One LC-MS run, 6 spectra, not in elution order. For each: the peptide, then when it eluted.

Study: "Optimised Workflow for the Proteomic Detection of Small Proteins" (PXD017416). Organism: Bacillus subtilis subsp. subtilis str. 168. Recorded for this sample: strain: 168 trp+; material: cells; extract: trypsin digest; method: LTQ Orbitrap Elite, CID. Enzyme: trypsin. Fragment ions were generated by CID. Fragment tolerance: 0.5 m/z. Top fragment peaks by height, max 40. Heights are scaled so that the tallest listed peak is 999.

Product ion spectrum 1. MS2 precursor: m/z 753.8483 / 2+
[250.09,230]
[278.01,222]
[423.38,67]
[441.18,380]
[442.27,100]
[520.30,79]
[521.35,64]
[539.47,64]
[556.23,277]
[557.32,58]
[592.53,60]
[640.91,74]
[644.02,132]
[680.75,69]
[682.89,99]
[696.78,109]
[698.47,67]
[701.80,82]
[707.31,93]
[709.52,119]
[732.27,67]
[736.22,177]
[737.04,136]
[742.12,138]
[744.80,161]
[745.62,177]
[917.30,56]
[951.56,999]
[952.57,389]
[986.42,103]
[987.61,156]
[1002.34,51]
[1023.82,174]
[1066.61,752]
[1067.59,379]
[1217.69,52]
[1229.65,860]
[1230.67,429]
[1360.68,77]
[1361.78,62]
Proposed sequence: NYYDPFDNALFK, confident, 98%
Annotation: a2 = 250.09 | b2 = 278.01 | b3-H2O = 423.38 | b3 = 441.18 | b3 iso1 = 442.27 | b4 = 556.23 | b4 iso1 = 557.32 | y5 = 592.53 | y11 2+ = 696.78 | y6 = 707.31 | p-H2O 2+ = 744.80 | y8 = 951.56 | y8 iso1 = 952.57 | y9 = 1066.61 | y9 iso1 = 1067.59 | y10 = 1229.65 | y10 iso1 = 1230.67 | b11 = 1360.68 | b11 iso1 = 1361.78
tR = 121.2 min

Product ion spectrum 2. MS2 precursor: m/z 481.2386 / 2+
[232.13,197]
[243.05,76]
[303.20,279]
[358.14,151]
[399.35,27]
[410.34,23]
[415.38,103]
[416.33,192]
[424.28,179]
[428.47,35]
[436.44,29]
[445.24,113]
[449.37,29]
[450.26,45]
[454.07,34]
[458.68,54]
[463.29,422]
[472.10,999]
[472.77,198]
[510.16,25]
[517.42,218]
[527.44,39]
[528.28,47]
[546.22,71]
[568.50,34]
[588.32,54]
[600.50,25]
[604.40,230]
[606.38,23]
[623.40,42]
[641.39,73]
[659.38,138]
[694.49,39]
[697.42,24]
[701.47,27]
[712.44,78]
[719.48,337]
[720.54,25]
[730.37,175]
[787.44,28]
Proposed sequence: GGQDSTLAGR, confident, 99%
Annotation: y2 = 232.13 | b3 = 243.05 | y3 = 303.20 | b4 = 358.14 | y4-NH3 = 399.35 | y8-H2O 2+ = 415.38 | y4 = 416.33 | y8 2+ = 424.28 | b5 = 445.24 | p-H2O 2+ = 472.10 | y5 = 517.42 | b6-H2O = 528.28 | b6 = 546.22 | y6 = 604.40 | b7-H2O = 641.39 | b7 = 659.38 | y7-H2O = 701.47 | b8-H2O = 712.44 | y7 = 719.48 | y7 iso1 = 720.54 | b8 = 730.37 | b9 = 787.44
tR = 14.4 min

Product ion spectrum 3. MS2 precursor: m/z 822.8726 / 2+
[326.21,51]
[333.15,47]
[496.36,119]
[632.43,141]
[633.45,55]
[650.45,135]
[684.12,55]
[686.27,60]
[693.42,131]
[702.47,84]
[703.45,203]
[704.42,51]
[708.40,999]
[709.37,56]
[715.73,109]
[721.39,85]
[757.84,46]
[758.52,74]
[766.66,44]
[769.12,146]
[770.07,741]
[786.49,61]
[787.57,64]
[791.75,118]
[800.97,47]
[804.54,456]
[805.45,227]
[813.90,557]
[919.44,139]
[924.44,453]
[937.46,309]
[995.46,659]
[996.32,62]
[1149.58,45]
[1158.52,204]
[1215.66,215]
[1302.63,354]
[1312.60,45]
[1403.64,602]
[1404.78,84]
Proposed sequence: LQTSGYATDPDYADK, confident, 99%
Annotation: b3-NH3 = 326.21 | y3 = 333.15 | y4 = 496.36 | b6-H2O = 632.43 | b6 = 650.45 | a7 or y13-H2O 2+ = 693.42 | y13 2+ = 702.47 | b7-H2O = 703.45 | y6 = 708.40 | y6 iso1 = 709.37 | b7 = 721.39 | y14 2+ = 766.66 | p-H2O 2+ = 813.90 | b9-H2O = 919.44 | y8 = 924.44 | b9 = 937.46 | y9 = 995.46 | y9 iso1 = 996.32 | b11 = 1149.58 | y10 = 1158.52 | y11 = 1215.66 | y12 = 1302.63 | b12 = 1312.60 | y13 = 1403.64 | y13 iso1 = 1404.78
tR = 49.9 min

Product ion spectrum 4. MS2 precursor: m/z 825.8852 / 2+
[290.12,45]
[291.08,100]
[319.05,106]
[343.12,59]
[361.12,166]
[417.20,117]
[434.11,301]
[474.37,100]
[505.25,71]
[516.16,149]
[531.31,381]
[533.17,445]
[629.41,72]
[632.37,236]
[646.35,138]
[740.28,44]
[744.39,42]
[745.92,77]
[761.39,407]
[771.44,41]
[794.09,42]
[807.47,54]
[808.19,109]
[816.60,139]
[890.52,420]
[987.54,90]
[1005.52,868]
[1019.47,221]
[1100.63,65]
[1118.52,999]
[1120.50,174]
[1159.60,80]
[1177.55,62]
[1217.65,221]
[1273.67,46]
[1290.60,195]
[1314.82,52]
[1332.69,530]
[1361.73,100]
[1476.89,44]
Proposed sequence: (+57.02)-NFDVLDEETGLADR, probable, 85%
Annotation: y2 = 290.12 | a2 = 291.08 | b2 = 319.05 | y3-H2O = 343.12 | y3 = 361.12 | b3-NH3 = 417.20 | b3 = 434.11 | y4 = 474.37 | a4 = 505.25 | b4-NH3 = 516.16 | y5 = 531.31 | b4 = 533.17 | b5-NH3 = 629.41 | y6 = 632.37 | b5 = 646.35 | y13 2+ = 740.28 | y7 or b6 = 761.39 | y8 = 890.52 | y9-H2O = 987.54 | y9 = 1005.52 | b8 = 1019.47 | y10-H2O = 1100.63 | y10 = 1118.52 | b9 = 1120.50 | b10-H2O = 1159.60 | b10 = 1177.55 | y11 = 1217.65 | b11-NH3 = 1273.67 | b11 = 1290.60 | y12 = 1332.69 | b12 = 1361.73
tR = 113.6 min

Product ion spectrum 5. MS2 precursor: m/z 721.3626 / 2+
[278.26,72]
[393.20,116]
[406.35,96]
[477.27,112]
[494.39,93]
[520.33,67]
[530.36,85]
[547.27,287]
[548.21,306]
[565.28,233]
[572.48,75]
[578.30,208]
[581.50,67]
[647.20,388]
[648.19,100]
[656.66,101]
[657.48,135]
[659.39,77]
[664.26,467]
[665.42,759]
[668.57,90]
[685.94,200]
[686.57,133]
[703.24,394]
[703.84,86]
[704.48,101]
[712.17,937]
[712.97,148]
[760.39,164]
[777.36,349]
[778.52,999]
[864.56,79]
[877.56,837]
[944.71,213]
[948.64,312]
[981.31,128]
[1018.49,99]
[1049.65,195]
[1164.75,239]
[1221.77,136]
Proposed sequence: (+57.02)-YGDTAVLSTATASK, probable, 85%
Annotation: b2 = 278.26 | b3 = 393.20 | y4 = 406.35 | y5 = 477.27 | b4 = 494.39 | b5-H2O = 547.27 | b5 = 565.28 | y6 = 578.30 | b6 = 664.26 | y7 = 665.42 | p-H2O 2+ = 712.17 | y8-H2O or b7-NH3 = 760.39 | b7 = 777.36 | y8 = 778.52 | b8 = 864.56 | y9 = 877.56 | y10 = 948.64 | b10-H2O = 1018.49 | y11 = 1049.65 | y12 = 1164.75 | y13 = 1221.77
tR = 61.9 min

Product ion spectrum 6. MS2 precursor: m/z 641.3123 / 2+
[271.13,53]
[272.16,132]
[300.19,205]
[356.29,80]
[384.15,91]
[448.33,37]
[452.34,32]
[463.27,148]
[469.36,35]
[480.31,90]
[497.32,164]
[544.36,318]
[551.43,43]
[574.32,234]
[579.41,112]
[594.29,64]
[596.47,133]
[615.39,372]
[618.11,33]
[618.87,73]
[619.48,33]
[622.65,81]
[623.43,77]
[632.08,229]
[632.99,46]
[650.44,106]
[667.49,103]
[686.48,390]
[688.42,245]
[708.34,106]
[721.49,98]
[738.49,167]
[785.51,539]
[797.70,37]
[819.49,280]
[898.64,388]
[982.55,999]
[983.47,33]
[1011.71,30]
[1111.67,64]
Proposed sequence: (+57.02)-LEYMNPGSSVK, probable, 85%
Annotation: a2 = 272.16 | b2 = 300.19 | b3 = 463.27 | y6 = 574.32 | b4 = 594.29 | y7 = 688.42 | b5 = 708.34 | y8 = 819.49 | y9 = 982.55 | y9 iso1 = 983.47 | y10 = 1111.67
tR = 57.0 min